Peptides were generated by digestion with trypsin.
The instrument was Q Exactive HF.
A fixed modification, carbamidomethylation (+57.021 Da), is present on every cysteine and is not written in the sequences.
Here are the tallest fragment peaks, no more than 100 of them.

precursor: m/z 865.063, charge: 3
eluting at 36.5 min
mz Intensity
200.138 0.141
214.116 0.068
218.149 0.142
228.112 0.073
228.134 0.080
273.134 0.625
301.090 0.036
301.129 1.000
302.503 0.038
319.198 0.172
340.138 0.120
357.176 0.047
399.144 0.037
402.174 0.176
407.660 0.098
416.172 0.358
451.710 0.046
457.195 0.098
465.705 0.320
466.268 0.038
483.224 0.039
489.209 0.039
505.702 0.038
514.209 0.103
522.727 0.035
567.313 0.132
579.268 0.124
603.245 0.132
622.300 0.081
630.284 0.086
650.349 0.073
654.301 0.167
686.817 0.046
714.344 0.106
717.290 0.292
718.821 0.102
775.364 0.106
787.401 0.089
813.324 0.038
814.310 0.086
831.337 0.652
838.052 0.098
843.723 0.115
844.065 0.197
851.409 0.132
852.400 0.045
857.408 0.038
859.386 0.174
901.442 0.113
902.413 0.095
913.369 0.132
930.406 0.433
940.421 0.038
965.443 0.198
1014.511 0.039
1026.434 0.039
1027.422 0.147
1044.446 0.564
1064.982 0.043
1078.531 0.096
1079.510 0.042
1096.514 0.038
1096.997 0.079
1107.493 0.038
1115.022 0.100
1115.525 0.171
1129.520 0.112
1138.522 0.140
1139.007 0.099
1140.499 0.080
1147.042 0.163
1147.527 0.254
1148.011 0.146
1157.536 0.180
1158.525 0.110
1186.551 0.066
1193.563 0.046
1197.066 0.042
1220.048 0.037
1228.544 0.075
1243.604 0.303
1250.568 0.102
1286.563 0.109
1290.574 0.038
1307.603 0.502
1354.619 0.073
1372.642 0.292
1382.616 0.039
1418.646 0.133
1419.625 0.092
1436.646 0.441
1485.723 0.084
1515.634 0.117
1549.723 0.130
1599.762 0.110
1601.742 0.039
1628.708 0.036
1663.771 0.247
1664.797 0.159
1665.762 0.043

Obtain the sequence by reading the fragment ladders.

Precursor at m/z 865.063 and 3+, hence neutral mass 2592.167 Da.

Starting from water plus a proton (19.018), the y series reads from the C-terminus:
y2 218.149: +199.131 = a mass that would fit A + K
y3 319.198: +101.049 = T
y4 466.268: +147.070 = F
y5 567.313: +101.045 = T
y6 714.344: +147.031 = M(+15.99)
y7 851.409: +137.065 = H
y8 965.443: +114.034 = N
y9 1078.531: +113.088 = L/I
y10 1193.563: +115.032 = D
y11 1250.568: +57.005 = G
y12 1307.603: +57.035 = G
y13 1436.646: +129.043 = E
y14 1549.723: +113.077 = L/I
y15 1663.771: +114.048 = N
From the final y ion to the full peptide (MH+): 929.40 = a stretch of undetermined residues

b ions, from the N-terminus, starting at a proton (1.007):
b2 301.129: +300.122 = a mass that would fit H + Y, or N + W
b3 402.174: +101.045 = T
b4 489.209: +87.035 = S
b5 603.245: +114.036 = N
b6 717.290: +114.045 = N
b7 831.337: +114.047 = N
b8 930.406: +99.069 = V
b9 1044.446: +114.040 = N
b10 1157.536: +113.090 = L/I
b11 1286.563: +129.027 = E
b(n) 1515.634: +229.071 = a mass that would fit D + N
b(n) 1628.708: +113.074 = L/I

From these steps alone: <300.122>TSNNNVNLEGGDLNHM[Oxidation]TFT<199.131>. Each L may be isoleucine.

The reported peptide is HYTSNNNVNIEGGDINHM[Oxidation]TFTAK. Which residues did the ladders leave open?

- HY: calculated 300.122, observed 300.122
- AK: calculated 199.132, observed 199.131
Total: 2592.166 Da calculated, 2592.167 Da from the precursor.

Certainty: firm, 99%
Identified fragments: 218.149 [y2], 319.198 [y3], 466.268 [y4], 567.313 [y5], 714.344 [y6], 851.409 [y7], 965.443 [y8], 483.224 [y8++], 1078.531 [y9], 1193.563 [y10], 1250.568 [y11], 1307.603 [y12], 654.301 [y12++], 1436.646 [y13], 718.821 [y13++], 1549.723 [y14], 775.364 [y14++], 1663.771 [y15], 1096.514 [y20++], 1147.042 [y21++], 1228.544 [y22++], 301.129 [b2], 402.174 [b3], 489.209 [b4], 603.245 [b5], 717.290 [b6], 831.337 [b7], 416.172 [b7++], 930.406 [b8], 465.705 [b8++], 1044.446 [b9], 522.727 [b9++], 1157.536 [b10], 579.268 [b10++], 1286.563 [b11], 1515.634 [b14], 1628.708 [b15], 940.421 [b17++], 200.138 [y2-H2O], 650.349 [y6-CH4SO], 1243.604 [y12-CH4SO], 1290.574 [y12-NH3], 1372.642 [y13-CH4SO], 1418.646 [y13-H2O], 1419.625 [y13-NH3], 1485.723 [y14-CH4SO], 1599.762 [y15-CH4SO], 1115.022 [y21-CH4SO++], 1138.522 [y21-NH3++], 1220.048 [y22-NH3++], 813.324 [b7-H2O], 814.310 [b7-NH3], 407.660 [b7-NH3++], 913.369 [b8-NH3], 457.195 [b8-NH3++], 1026.434 [b9-H2O], 1027.422 [b9-NH3], 514.209 [b9-NH3++], 1140.499 [b10-NH3], 1382.616 [b13-H2O], 273.134 [a2], 902.413 [a8], 843.723 [parent-CH4SO+++], 859.386 [parent-NH3+++], 214.116 [internal-NV], 228.134 [internal-NI], 357.176 [internal-NIE], 399.144 [internal-NHM[Oxidation]], 1115.525 [y21-CH4SO++ M+1]